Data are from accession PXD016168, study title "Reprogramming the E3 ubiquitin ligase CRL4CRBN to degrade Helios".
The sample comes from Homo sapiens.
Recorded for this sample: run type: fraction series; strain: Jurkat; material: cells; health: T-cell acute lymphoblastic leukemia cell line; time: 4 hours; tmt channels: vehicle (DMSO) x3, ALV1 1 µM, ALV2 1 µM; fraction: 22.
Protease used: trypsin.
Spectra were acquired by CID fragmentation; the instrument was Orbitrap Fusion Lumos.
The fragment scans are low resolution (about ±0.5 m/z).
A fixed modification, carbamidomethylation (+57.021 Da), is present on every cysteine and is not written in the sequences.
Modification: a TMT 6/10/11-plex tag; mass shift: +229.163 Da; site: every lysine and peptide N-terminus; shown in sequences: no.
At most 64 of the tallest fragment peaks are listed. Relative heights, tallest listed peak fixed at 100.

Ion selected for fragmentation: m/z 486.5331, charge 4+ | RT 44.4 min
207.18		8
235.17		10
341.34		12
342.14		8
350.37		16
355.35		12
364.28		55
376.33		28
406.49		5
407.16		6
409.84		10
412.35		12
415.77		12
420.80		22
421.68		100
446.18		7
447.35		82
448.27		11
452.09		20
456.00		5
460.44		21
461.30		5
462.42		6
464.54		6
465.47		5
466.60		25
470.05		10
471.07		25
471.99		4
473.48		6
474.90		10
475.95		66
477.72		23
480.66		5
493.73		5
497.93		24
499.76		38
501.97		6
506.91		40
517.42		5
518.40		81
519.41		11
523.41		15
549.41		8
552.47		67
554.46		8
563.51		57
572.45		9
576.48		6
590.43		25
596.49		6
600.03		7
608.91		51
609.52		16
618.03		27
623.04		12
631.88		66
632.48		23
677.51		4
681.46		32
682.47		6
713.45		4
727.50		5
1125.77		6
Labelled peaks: 376.33 y1 +K, 447.35 y2 +A, 518.40 y3 +A, 681.46 y4 +Y, 341.34 y4++, 409.84 y5++ +H, 466.60 y6++ +L, 501.97 y7++ +A, 552.47 y8++ +T, 608.91 y9++ +L, 677.51 y10++ +H, 452.09 y10+++, 590.43 b4, 727.50 b5 +H, 364.28 b5++, 420.80 b6++ +L, 506.91 b8++ +TA, 1125.77 b9 +L, 563.51 b9++, 631.88 b10++ +H, 421.68 b10+++, 713.45 b11++ +Y, 475.95 b11+++, 499.76 b12+++ +A, 523.41 b13+++ +A, 600.03 y9-H2O++, 572.45 b4-H2O, 462.42 b7-H2O++, 497.93 b8-H2O++, 554.46 b9-H2O++, 623.04 b10-H2O++, 448.27 y2 M+1, 519.41 y3 M+1, 682.47 y4 M+1
First choice: ATSTHLTALHYAAK, probability 99%
Modifications: only the fixed ones
Molecular formula: C82[13C]8H145N21[15N]2O24
Theoretical neutral mass: 1942.1042 Da
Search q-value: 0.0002
Organism: Homo sapiens
Residues the ladder does not order: A1-T4